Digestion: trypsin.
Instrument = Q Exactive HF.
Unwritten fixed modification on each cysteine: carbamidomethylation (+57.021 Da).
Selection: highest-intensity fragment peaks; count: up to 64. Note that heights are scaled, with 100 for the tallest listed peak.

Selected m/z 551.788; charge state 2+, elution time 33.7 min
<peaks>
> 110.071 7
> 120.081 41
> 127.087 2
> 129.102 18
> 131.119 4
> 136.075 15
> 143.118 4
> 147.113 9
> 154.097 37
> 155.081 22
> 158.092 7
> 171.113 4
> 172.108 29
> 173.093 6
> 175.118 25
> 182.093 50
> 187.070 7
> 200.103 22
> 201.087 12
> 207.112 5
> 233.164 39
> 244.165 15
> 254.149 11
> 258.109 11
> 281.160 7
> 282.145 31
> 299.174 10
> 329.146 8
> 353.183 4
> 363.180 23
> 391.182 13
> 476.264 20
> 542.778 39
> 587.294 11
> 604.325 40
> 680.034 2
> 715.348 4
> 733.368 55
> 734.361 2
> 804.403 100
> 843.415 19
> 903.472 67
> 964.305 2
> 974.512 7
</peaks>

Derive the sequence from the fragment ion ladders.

The precursor, m/z 551.788 with charge state 2+, has neutral mass 1101.561 Da.

y ladder from the C-terminus, baseline water + proton = 19.018:
y1 175.118: +156.100 = R
y3 363.180: +188.062 = tentatively G + M, or S + T, order unknown
y4 476.264: +113.084 = L/I
y5 604.325: +128.061 = Q
y6 733.368: +129.043 = E
y7 804.403: +71.035 = A
y8 903.472: +99.069 = V
y9 974.512: +71.040 = A
End of the y ladder to MH+: 128.06 = Q

b-ion series, N-terminus onward, starting at 1.007 (a proton):
b2 200.103: +199.096 = tentatively A + Q, order unknown
b3 299.174: +99.071 = V

So far the sequence reads QAVAEQL[188.062]R, with masses in place of the unread parts. L is written for L/I.

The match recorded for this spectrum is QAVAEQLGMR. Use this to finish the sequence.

188.062 Da is GM, whose residues add up to 188.062.
Its calculated mass is 1101.560 Da, and the precursor gives 1101.561.

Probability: 99%
Interpreted peaks:
y1	175.118
y3	363.180
y4	476.264
y5	604.325
y6	733.368
y7	804.403
y8	903.472
y9	974.512
b2	200.103
b3	299.174
y1-NH3	158.092
y5-NH3	587.294
y6-H2O	715.348
b2-H2O	182.093
b3-H2O	281.160
b3-NH3	282.145
b4-NH3	353.183
a2	172.108
parent-H2O 2+	542.778
internal AV-CO	143.118
internal AV	171.113
internal AE-CO	173.093
internal AE	201.087
internal EQ	258.109
internal AEQ	329.146